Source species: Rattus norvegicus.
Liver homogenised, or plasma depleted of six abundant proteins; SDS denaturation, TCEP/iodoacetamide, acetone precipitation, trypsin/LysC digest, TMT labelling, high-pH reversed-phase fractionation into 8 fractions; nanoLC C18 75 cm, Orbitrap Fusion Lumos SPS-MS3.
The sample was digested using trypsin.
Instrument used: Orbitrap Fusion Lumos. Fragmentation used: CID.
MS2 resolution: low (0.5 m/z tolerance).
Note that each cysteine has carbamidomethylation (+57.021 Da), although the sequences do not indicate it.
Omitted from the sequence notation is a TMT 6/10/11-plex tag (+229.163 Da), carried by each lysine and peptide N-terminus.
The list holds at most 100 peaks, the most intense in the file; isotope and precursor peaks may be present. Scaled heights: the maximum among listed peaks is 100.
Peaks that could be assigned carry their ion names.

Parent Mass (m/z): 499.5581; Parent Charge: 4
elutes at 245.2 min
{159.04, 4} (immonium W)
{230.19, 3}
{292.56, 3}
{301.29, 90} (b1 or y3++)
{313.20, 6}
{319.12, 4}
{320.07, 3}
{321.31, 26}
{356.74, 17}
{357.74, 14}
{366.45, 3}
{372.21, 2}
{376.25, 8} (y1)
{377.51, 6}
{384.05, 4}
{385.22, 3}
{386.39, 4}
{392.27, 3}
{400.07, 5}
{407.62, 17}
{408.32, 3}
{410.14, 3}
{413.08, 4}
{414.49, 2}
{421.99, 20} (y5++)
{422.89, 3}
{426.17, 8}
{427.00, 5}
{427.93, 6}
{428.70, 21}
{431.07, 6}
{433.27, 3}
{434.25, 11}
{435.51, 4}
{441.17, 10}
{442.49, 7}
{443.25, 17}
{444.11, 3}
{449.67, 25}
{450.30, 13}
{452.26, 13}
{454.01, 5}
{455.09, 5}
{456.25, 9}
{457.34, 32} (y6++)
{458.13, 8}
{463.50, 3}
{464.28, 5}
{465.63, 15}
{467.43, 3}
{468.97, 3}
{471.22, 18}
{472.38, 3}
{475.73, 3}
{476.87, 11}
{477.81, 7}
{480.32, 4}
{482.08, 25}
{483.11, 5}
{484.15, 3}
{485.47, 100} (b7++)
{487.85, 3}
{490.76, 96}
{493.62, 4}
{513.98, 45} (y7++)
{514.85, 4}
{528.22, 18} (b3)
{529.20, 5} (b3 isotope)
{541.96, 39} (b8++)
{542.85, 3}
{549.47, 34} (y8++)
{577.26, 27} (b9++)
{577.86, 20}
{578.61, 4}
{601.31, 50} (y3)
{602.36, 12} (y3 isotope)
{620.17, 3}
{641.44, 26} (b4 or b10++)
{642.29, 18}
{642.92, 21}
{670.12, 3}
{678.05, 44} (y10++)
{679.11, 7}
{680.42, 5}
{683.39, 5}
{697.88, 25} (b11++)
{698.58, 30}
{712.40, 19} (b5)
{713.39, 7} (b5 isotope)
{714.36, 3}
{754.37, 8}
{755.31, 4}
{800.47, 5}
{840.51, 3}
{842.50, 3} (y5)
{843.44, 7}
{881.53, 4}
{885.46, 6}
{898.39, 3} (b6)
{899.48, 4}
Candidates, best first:
1) ANIIAWALAQIPQK, probability 99%
Chemical formula: C88[13C]8H157N21[15N]2O22; Precursor mass error: -2.5 ppm; Explained intensity: 47%; Backbone bonds with an ion: 9 of 13; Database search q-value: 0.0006; Neutral mass: 1994.203 Da